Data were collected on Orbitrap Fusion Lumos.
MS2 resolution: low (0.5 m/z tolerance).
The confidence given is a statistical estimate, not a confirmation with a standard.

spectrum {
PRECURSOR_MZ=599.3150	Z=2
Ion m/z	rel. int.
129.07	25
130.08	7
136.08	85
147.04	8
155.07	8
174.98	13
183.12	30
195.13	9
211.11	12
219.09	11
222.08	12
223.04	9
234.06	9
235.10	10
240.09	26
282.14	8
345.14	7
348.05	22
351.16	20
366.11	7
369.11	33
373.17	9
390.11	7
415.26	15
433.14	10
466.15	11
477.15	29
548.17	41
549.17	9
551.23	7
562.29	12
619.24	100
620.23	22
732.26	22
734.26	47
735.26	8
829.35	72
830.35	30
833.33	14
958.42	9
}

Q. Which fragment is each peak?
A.
- y1 +R, 174.98
- y3 +TN, 390.11
- y4 +S, 477.15
- y5 +A, 548.17
- y6 +A, 619.24
- y7 +I, 732.26
- y8 +P, 829.35
- y8 2+, 415.26
- y9 +E, 958.42
- b2 +[Dehydrated]-EK, 240.09
- b3 +E, 369.11
- b4 +P, 466.15
- y3-NH3, 373.17
- b2-H2O, 222.08
- b3-H2O, 351.16
- b5-NH3, 562.29
- a5, 551.23
- y5 isotope, 549.17
- y6 isotope, 620.23
- y8 isotope, 830.35

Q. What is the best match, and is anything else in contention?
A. [Dehydrated]-EKEPIAASTNR
Assignment confidence: 99%

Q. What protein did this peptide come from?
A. Spectrin alpha chain, non-erythrocytic 1 (Sptan1, P16086), residues 802 to 812.

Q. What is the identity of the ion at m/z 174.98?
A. m/z 174.98: y1, the last residue (R), charge 1+.